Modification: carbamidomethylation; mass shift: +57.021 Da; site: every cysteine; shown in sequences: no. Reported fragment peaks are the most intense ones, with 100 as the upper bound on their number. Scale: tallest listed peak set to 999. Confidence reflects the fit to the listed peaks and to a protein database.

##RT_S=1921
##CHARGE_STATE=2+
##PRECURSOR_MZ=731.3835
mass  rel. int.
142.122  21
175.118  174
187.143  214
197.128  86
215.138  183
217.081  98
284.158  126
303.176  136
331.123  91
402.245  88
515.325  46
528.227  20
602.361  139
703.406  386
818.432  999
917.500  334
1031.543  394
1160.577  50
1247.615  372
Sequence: LTSENVDTSLVQR (confident)
Formula: C60H104N18O24; Monoisotopic mass: 1460.7471 Da; Explained intensity: 99%; Bond coverage: 11 of 12; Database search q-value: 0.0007
Marked peaks:
y1 175.12
a2 187.14
b2-18 197.13
b2 215.14
int(SE) 217.08
b3-18 284.16
y2 303.18
int(SEN) 331.12
y3 402.25
y4 515.33
b5-17 528.23
y5 602.36
y6 703.41
y7 818.43
y8 917.50
y9 1031.54
y10 1160.58
y11 1247.62

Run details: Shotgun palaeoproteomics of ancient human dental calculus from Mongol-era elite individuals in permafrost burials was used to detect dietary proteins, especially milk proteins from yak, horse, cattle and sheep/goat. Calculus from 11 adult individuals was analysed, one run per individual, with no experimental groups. Experimental condition: organism: Homo sapiens; material: dental calculus (archaeological); extract: SP3 protein extraction, trypsin digest. Digestion of the proteins employed trypsin.